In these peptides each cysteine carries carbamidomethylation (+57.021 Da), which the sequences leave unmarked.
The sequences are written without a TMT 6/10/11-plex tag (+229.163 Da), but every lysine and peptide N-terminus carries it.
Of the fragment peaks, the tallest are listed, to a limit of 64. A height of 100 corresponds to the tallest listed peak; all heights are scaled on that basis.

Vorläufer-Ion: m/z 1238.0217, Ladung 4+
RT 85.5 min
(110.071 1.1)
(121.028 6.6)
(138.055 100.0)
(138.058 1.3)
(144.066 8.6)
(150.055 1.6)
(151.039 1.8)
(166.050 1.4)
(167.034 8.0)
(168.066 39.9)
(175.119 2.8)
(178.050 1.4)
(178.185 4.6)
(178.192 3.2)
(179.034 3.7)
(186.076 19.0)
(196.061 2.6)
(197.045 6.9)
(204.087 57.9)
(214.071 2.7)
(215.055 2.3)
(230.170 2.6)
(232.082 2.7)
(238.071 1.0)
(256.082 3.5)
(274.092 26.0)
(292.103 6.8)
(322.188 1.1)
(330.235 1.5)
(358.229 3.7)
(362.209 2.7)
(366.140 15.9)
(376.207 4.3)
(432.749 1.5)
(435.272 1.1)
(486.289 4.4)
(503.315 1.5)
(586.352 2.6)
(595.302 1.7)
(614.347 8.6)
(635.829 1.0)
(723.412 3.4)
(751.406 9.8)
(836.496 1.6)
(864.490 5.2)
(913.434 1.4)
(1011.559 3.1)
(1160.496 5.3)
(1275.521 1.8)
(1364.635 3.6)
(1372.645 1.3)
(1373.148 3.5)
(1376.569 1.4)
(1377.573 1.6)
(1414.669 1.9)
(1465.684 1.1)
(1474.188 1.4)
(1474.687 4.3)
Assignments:
175.119: y(1) +R
322.188: y(2) +F
435.272: y(3) +L
595.302: y(4) +C
913.434: y(7) +GNF
1160.496: y(9) +CS
1275.521: y(10) +D
1376.569: y(11) +T
358.229: b(1) +Q
486.289: b(2) +Q
614.347: b(3) +Q
751.406: b(4) +H
376.207: b(4)^2+
864.490: b(5) +L
432.749: b(5)^2+
1011.559: b(6) +F
330.235: a(1)
586.352: a(3)
723.412: a(4)
836.496: a(5)
138.055: HexNAc fragment
144.066: HexNAc fragment
168.066: HexNAc-2H2O
186.076: HexNAc-H2O
204.087: HexNAc
274.092: NeuAc-H2O
292.103: NeuAc
366.140: HexHexNAc
1372.645: Y0^2+
1474.188: Y1^2+
110.071: Imm-H
230.170: whole tag
1373.148: Y0^2+ M+1
1377.573: y(11) M+1
1474.687: Y1^2+ M+1
Best match: QQQHLFGSNVTDCSGNFCLFR + an N-glycan of composition HexNAc4Hex5NeuAc2 (+2204.772 Da) (site open)
Certainty: 90%
Close rivals: none close
Measured neutral mass: 4948.058 Da

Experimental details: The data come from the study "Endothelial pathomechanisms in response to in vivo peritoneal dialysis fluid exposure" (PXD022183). The origin of the sample is Homo sapiens. Micro-dissected arteriolar rings lysed in urea/thiourea/CHAPS buffer, FASP tryptic digestion, TMT 10-plex labelling, pooled, high-pH reverse-phase offline fractionation, low-pH nano-LC-MS/MS with data-dependent top-15 HCD on Orbitrap. Peptides were generated by digestion with trypsin. Setup: Q Exactive, HCD.